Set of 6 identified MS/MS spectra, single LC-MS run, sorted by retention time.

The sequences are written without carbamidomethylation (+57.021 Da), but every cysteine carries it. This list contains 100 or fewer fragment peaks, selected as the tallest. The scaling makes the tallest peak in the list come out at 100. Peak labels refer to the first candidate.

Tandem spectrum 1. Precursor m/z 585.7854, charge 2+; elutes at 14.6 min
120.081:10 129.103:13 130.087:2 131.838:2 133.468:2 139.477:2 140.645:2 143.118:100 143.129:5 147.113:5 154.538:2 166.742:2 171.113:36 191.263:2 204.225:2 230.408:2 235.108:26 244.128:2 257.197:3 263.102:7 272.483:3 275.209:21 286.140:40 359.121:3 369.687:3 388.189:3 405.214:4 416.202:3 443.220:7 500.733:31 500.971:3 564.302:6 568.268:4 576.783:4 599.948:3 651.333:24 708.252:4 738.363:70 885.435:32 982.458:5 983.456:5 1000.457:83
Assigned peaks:
y1 +K 147.113
y2 +K 275.209
y5 +SSD 564.302
y6 +S 651.333
y7 +S 738.363
y7(2+) 369.687
y8 +F 885.435
y8(2+) 443.220
y9 +D 1000.457
y9(2+) 500.733
b2 +GI 171.113
b3 +D 286.140
y1-H2O 129.103
y1-NH3 130.087
y2-H2O 257.197
y9-H2O 982.458
a2 143.118
prec-H2O(2+) 576.783
int(FS) 235.108
int(DK) 244.128
int(DF) 263.102
imm. F 120.081
y9-H2O iso1 983.456
Proposed sequence: GIDFSSSSDKK
Posterior probability: 0.99
Backbone bonds with an ion: 7 of 10 | Residues the ladder does not order: G1-I2, S7-D9

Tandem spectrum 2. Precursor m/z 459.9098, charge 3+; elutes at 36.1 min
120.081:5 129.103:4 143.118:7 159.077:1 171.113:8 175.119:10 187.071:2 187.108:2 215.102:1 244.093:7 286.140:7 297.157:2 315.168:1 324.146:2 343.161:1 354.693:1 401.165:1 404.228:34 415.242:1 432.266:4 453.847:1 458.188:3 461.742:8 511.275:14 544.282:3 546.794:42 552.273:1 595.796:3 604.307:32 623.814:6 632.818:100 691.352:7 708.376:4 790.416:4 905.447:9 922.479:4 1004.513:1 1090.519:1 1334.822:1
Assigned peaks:
y1 +R 175.119
y3 +TR 432.266
y5 +FE 708.376
y5(2+) 354.693
y6(2+) +V 404.228
y7 +D 922.479
y7(2+) 461.742
y8(2+) +V 511.275
y9(2+) +A 546.794
y10(2+) +D 604.307
y11(2+) +G 632.818
b2 +LG 171.113
b3 +D 286.140
y3-NH3 415.242
y4-NH3 544.282
y5-NH3 691.352
y6-NH3 790.416
y7-NH3 905.447
y8-NH3 1004.513
y10-NH3(2+) 595.796
y11-H2O(2+) 623.814
a2 143.118
int(DA-CO) 159.077
int(DA) 187.071
int(VD-CO) 187.108
int(VD) 215.102
int(GDA) 244.093
int(GDAV) 343.161
int(DAVD) 401.165
imm. F 120.081
Proposed sequence: LGDAVDVFETRR
Posterior probability: 0.99
Backbone bonds with an ion: 9 of 11 | Residues the ladder does not order: F8-E9, T10-R11

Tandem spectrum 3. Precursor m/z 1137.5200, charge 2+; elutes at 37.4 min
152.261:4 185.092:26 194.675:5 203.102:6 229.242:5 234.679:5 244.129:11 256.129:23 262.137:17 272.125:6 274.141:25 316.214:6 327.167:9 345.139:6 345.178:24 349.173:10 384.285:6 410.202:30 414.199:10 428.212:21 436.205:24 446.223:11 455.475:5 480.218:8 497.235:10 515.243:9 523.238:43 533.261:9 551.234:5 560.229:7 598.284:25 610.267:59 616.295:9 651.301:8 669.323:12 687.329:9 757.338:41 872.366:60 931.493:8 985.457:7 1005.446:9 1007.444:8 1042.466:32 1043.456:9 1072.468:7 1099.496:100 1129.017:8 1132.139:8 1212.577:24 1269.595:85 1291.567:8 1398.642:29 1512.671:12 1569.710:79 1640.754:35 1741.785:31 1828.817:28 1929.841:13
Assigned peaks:
y2 +DK 262.137
y3 +S 349.173
y4 +S 436.205
y5 +S 523.238
y6 +S 610.267
y7 +F 757.338
y8 +D 872.366
y9 +I 985.457
y10 +G 1042.466
y11 +G 1099.496
y12 +L 1212.577
y13 +G 1269.595
y14 +E 1398.642
y15 +N 1512.671
y16 +G 1569.710
y17 +A 1640.754
y18 +T 1741.785
y19 +S 1828.817
y20 +T 1929.841
b2 +TT 203.102
b3 +A 274.141
b4 +A 345.178
b5 +T 446.223
b6 +S 533.261
b11 1005.446
y2-H2O 244.129
y12-NH3(2+) 598.284
b2-H2O 185.092
b3-H2O 256.129
b4-H2O 327.167
b5-H2O 428.212
b6-H2O 515.243
b7-H2O 616.295
b8-H2O 687.329
prec-NH3(2+) 1129.017
int(NEGL) 414.199
Proposed sequence: TTAATSTAGNEGLGGIDFSSSSDK
Posterior probability: 0.99
Backbone bonds with an ion: 21 of 23 | Residues the ladder does not order: D23-K24

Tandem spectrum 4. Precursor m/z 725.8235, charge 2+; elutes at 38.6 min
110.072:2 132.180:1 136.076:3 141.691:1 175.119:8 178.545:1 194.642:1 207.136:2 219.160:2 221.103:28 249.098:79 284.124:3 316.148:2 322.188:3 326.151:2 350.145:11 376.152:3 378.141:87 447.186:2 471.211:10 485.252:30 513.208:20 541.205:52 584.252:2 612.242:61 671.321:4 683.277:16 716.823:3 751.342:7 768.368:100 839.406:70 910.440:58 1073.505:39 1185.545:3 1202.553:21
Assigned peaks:
y1 +R 175.119
y2 +F 322.188
y3 +Y 485.252
y5 +AD 671.321
y6 +P 768.368
y7 +A 839.406
y8 +A 910.440
y9 +Y 1073.505
y10 +E 1202.553
b2 +(-17.03)-QH 249.098
b3 +E 378.141
b4 +Y 541.205
b5 +A 612.242
b6 +A 683.277
y6-NH3 751.342
a2 221.103
a3 350.145
a4 513.208
prec-H2O(2+) 716.823
int(PAD) 284.124
int(PADY) 447.186
imm. H 110.072
imm. Y 136.076
Proposed sequence: (-17.03)-QHEYAAPADYFR
Posterior probability: 0.99
Backbone bonds with an ion: 9 of 11 | Residues the ladder does not order: Q1-H2, A8-D9

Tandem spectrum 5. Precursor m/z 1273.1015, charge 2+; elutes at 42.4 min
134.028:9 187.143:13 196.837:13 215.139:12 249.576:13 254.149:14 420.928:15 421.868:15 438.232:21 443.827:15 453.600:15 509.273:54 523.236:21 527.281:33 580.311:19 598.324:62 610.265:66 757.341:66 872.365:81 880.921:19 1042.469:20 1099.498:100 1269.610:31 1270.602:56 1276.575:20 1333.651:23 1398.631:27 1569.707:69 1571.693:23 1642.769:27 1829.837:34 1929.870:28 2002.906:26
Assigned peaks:
y5 523.236
y6 +S 610.265
y7 +F 757.341
y8 +D 872.365
y10 +GI 1042.469
y11 +G 1099.498
y13 +GL 1269.610
y14 +E 1398.631
y16 +GN 1569.707
y20 1929.870
b2 +TL 215.139
b3-H2O 254.149
b6-H2O 527.281
b7-H2O 598.324
a2 187.143
Proposed sequence: TLGTTAATSTAGNEGLGGIDFSSSSDK
Posterior probability: 0.90
Backbone bonds with an ion: 11 of 26 | Residues the ladder does not order: T1-L2, G3-A7, T8-A11, G12-N13, G15-L16, G18-I19, S23-K27

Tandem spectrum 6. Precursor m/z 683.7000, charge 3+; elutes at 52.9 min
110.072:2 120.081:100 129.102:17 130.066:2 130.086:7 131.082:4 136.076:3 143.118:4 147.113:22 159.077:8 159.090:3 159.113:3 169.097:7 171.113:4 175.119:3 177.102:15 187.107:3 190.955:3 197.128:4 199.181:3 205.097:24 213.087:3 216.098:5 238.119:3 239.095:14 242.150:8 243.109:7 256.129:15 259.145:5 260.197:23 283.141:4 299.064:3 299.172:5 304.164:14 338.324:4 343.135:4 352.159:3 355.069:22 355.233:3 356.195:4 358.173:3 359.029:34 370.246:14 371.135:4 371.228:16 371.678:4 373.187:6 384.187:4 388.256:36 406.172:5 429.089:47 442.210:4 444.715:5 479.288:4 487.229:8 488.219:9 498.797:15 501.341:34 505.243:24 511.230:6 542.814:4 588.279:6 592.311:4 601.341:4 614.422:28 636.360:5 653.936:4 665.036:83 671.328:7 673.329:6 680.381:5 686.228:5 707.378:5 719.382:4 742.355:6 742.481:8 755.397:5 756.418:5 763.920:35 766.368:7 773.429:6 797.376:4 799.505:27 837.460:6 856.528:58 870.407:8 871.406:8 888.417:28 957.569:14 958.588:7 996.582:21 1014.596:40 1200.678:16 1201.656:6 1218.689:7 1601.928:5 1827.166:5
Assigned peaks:
y1 +K 147.113
y2 +L 260.197
y3 +Q 388.256
y4 +L 501.341
y5 +L 614.422
y6 +Q 742.481
y7 +G 799.505
y8 +G 856.528
y9 +T 957.569
y9(2+) 479.288
y10 +G 1014.596
y12 +GF 1218.689
b2 +FG 205.097
b3 +V 304.164
b5 +SN 505.243
b7 +PA 673.329
b10 +SAG 888.417
y1-H2O 129.102
y1-NH3 130.086
y3-H2O 370.246
y3-NH3 371.228
y10-H2O 996.582
y10-H2O(2+) 498.797
y12-H2O 1200.678
y12-NH3 1201.656
y12-NH3(2+) 601.341
y13-H2O(2+) 636.360
y16-H2O(2+) 763.920
b4-H2O 373.187
b5-H2O 487.229
b5-NH3 488.219
b8-H2O 742.355
b10-H2O 870.407
b10-NH3 871.406
a2 177.102
int(AS-CO) 131.082
int(AS) 159.077
int(VS-CO) 159.113
int(PA) 169.097
int(VS) 187.107
int(SAG) 216.098
int(PAS-H2O) 238.119
int(QL) 242.150
int(GGQ) 243.109
int(PAS) 256.129
int(NPA) 283.141
int(GQL) 299.172
int(QLL) 355.233
int(GGQL) 356.195
int(GVSN) 358.173
int(PASAG) 384.187
imm. F 120.081
Proposed sequence: FGVSNPASAGFGTGGQLLQLK
Posterior probability: 0.99
Backbone bonds with an ion: 16 of 20 | Residues the ladder does not order: F1-G2, S4-N5, P6-A7, S8-A9

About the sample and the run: The sample was taken from Homo sapiens. The experiment used HCD for fragmentation.